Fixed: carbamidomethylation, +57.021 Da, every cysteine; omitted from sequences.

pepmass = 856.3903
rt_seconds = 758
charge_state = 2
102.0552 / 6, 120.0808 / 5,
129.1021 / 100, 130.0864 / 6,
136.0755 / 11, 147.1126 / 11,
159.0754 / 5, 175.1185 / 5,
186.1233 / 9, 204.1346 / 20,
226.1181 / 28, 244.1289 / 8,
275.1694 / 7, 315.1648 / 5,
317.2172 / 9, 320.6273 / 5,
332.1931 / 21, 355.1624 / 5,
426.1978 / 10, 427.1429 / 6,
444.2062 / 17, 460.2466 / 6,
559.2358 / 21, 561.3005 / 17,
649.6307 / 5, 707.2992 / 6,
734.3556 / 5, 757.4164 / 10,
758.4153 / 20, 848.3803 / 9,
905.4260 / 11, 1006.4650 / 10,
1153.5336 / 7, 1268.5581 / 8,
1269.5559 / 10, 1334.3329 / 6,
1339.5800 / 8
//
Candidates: {"[Carbamyl]-SDKANFTSQETQGAGK": "90%"}
Modified residues: carbamylation on the N-terminus
Chemical formula: C69H110N22O29
Theoretical neutral mass: 1710.7809 Da
Explained intensity: 61%
From protein: Breast carcinoma-amplified sequence 1 (BCAS1, O75363)
Position in protein: 323-338
Taxon: Homo sapiens
Precursor neutral mass: 1710.766 Da
Residues the ladder does not order: S1-N5, S8-E10
Ions assigned: [(102.06, "immonium E"), (120.08, "immonium F"), (129.10, "y1-H2O"), (130.09, "y1-NH3"), (147.11, "y1"), (186.12, "y2-H2O"), (204.13, "y2"), (275.17, "y3"), (315.16, "y4-NH3"), (332.19, "y4"), (444.21, "y9-H2O²⁺"), (460.25, "y5"), (559.24, "b5"), (561.30, "y6"), (905.43, "y9"), (1006.47, "y10"), (1153.53, "y11")]

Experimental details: This one is from Homo sapiens. Recorded for this sample: run type: fraction series; material: post-mortem brain tissue; clinical group: dementia; fraction: ERLIC fraction 14. The proteins were cleaved with trypsin. The method of fragmentation was HCD.